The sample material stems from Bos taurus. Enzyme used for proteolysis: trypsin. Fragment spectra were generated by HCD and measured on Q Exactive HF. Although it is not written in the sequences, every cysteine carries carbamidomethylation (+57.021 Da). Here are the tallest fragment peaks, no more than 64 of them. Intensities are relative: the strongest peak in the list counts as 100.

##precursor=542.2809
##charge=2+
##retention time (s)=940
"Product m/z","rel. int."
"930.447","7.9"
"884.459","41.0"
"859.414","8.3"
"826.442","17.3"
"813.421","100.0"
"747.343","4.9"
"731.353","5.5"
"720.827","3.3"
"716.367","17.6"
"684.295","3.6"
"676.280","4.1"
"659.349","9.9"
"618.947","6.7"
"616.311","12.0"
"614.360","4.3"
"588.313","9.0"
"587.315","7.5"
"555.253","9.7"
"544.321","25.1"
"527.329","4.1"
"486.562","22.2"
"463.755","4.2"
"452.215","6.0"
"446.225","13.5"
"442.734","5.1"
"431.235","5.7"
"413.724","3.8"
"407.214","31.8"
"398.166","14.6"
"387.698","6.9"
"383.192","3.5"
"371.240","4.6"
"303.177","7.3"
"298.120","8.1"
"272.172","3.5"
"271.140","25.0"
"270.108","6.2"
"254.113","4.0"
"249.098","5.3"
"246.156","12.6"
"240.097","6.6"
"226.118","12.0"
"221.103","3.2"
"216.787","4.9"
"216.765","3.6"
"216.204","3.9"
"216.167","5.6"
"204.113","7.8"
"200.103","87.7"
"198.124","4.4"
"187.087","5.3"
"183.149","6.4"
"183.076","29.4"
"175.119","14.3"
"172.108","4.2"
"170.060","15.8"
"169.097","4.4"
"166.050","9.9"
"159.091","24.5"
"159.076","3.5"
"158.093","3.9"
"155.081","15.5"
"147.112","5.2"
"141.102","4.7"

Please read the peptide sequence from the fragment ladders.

Precursor (2+) at m/z 542.2809: neutral mass 1082.547 Da.

We read the y series from the C-terminus, starting from water plus a proton (19.018):
y1 175.119: +156.101 = R
y2 246.156: +71.037 = A
y3 303.177: +57.021 = G
y4 431.235: +128.058 = Q
y5 544.321: +113.086 = L/I
y6 659.349: +115.028 = D
y7 716.367: +57.018 = G
y8 813.421: +97.054 = P
y9 884.459: +71.038 = A
How far from the last y ion to MH+? 199.10 = perhaps A + Q (order unknown)

We read the b series from the N-terminus, starting from a proton (1.007):
b2 200.103: +199.096 = perhaps A + Q (order unknown)
b3 271.140: +71.037 = A

Together the steps give (199.096 Da)APGDLQGAR, with each open stretch written as its mass. Each L may be isoleucine.

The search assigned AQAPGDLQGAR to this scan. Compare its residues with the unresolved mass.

199.096 Da is AQ, whose residues add up to 199.096.
Its calculated mass is 1082.547 Da, and the precursor gives 1082.547.

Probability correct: 0.99
Identified fragments:
m/z 141.10: internal-AP-CO
m/z 155.08: internal-PG
m/z 158.09: y_1-NH3
m/z 169.10: internal-AP
m/z 172.11: a_2
m/z 175.12: y_1
m/z 183.08: b_2-NH3
m/z 200.10: b_2
m/z 226.12: internal-APG
m/z 246.16: y_2
m/z 254.11: b_3-NH3
m/z 270.11: internal-PGD
m/z 271.14: b_3
m/z 303.18: y_3
m/z 383.19: internal-PGDL
m/z 407.21: y_8^2
m/z 431.24: y_4
m/z 442.73: y_9^2
m/z 544.32: y_5
m/z 659.35: y_6
m/z 716.37: y_7
m/z 813.42: y_8
m/z 884.46: y_9